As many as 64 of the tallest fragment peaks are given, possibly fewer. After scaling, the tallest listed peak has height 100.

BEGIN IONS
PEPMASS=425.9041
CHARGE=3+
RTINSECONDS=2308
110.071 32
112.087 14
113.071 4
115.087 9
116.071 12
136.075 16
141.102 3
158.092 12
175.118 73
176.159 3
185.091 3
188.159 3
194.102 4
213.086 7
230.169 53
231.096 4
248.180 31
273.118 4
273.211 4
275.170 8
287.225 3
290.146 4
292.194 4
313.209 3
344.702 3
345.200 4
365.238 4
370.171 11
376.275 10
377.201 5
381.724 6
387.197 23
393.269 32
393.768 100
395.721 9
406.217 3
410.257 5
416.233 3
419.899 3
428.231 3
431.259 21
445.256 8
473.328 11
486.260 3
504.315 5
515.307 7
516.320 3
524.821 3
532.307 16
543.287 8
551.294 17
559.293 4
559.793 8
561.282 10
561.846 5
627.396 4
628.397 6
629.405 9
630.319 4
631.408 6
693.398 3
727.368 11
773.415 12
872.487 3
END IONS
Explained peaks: 175.118: y1 +R, 290.146: y2 +D, 387.197: y3 +P, 194.102: y3(2+), 486.260: y4 +V, 543.287: y5 +G, 630.319: y6 +S, 727.368: y7 +P, 275.170: b2(2+) +(tmt)-YR, 395.721: b5(2+) +PSG, 445.256: b6(2+) +V, 551.294: b8(2+) +PD, 158.092: y1-17, 273.118: y2-17, 370.171: y3-17, 532.307: b2-17, 773.415: b5-17, 872.487: b6-17, 365.238: a1, 419.899: prec-18(3+), 112.087: immonium R-17, 136.075: immonium Y, 230.169: tag ion
Ranking:
1. (tmt)-YRPSGVPDR (99%)
Elemental formula: C53[13C]4H91N16[15N]O16 | Precursor error: -2.3 ppm | Matched intensity: 44% | Bonds covered: 7 of 8 | From protein: IGLL1 protein (IGLL1, A4IFI0) | Protein positions: 73-81 | Organism: Bos taurus | Order taken from the database: Y1-R2

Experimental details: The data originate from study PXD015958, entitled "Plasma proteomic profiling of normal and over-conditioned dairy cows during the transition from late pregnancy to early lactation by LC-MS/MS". Organism of origin: Bos taurus. Digestion: trypsin. Measurements were performed with Q Exactive Plus as the instrument.